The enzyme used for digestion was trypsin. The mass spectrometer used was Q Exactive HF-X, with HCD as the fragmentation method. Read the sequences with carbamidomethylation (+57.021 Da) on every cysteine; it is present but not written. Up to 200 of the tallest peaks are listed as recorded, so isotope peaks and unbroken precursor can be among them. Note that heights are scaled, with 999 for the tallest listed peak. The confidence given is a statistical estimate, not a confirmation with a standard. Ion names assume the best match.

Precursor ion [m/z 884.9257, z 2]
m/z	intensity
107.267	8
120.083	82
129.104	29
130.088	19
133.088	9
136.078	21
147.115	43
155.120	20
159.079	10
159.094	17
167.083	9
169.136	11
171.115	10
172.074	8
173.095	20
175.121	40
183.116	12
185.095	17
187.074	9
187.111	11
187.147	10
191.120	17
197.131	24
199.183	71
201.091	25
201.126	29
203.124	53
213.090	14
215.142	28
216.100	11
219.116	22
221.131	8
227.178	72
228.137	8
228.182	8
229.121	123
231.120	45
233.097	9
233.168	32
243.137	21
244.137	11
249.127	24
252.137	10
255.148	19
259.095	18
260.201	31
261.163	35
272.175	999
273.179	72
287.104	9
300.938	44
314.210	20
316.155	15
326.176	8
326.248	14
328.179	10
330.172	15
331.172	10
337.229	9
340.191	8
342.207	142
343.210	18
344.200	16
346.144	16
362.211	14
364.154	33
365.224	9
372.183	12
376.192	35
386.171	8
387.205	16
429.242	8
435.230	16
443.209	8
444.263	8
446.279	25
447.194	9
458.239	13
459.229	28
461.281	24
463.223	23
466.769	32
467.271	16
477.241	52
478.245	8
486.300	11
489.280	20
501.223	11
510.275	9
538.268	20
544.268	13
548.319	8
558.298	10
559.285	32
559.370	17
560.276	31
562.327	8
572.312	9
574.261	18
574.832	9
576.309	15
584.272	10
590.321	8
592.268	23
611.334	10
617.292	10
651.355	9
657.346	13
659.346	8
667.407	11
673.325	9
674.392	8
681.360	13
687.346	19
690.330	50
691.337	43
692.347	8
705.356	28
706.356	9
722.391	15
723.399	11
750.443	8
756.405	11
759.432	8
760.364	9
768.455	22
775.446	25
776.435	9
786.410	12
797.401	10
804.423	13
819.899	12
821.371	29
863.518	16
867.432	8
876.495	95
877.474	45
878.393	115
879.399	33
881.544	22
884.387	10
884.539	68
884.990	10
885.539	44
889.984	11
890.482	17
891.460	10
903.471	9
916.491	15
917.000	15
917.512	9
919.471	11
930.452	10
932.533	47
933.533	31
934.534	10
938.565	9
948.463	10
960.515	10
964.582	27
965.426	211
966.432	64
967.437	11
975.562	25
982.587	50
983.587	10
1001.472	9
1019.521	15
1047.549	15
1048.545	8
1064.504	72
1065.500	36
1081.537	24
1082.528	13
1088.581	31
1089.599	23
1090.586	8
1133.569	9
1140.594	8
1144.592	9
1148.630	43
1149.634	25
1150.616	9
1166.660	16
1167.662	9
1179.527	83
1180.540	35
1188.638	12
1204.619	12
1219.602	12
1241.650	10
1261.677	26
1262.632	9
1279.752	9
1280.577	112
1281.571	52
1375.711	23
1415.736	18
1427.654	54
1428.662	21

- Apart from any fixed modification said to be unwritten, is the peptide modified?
  No modifications to list.

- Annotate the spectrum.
  y1 +R at 175.121, y2 +P at 272.175, y3 +D at 387.205, y4 +A at 458.239, y5 +T at 559.285, y6 +M at 690.330, y7 +M at 821.371, y8 +G at 878.393, y9 +S at 965.426, y10 +V at 1064.504, y11 +D at 1179.527, y12 +T at 1280.577, y13 +F at 1427.654, b2 +ID at 229.121, b3 +I at 342.207, b4 +F at 489.280, b5 +T at 590.321, b6 +D at 705.356, b7 +V at 804.423, b8 +S at 891.460, b9 +G at 948.463, y2-NH3 at 255.148, b5-H2O at 572.312, b6-H2O at 687.346, b7-H2O at 786.410, b9-H2O at 930.452, a2 at 201.126, a3 at 314.210, a4 at 461.281, a5 at 562.327, int. AD-CO at 159.079, int. TA at 173.095, int. DP-CO at 185.095, int. AD at 187.074, int. VS at 187.111, int. DP at 213.090, int. FT-CO at 221.131, int. MT at 233.097, int. IF-CO at 233.168, int. FT at 249.127, int. IF at 261.163, int. TDV at 316.155, int. IFT-H2O at 344.200, int. FTD-H2O at 346.144, int. IFT at 362.211, int. FTD at 364.154, int. DIF at 376.192, int. FTDV at 463.223, int. DIFT at 477.241, imm. F at 120.083, y2+i at 273.179, b3+i at 343.210, int. DIFT+i at 478.245, y6+i at 691.337, y6+2i at 692.347, b6+i at 706.356, y8+i at 879.399, y9+i at 966.432, y9+2i at 967.437, y10+i at 1065.500, y11+i at 1180.540, y12+i at 1281.571, y13+i at 1428.662

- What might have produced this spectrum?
  IDIFTDVSGMMTADPR
Probability correct: 0.99
Likely also present: IIVFGHTITPSLNGDNVTTDLWIK (3+, m/z 885.49): y1 at 147.115, b2 at 227.178, y2 at 260.201, b3 at 326.248, y3 at 446.279, y4 at 559.370, y5 at 674.392, b7 at 768.455, y6 at 775.446, y7 at 876.495, y8 at 975.562, b9 at 982.587, b12 at 1279.752, y12 at 1375.711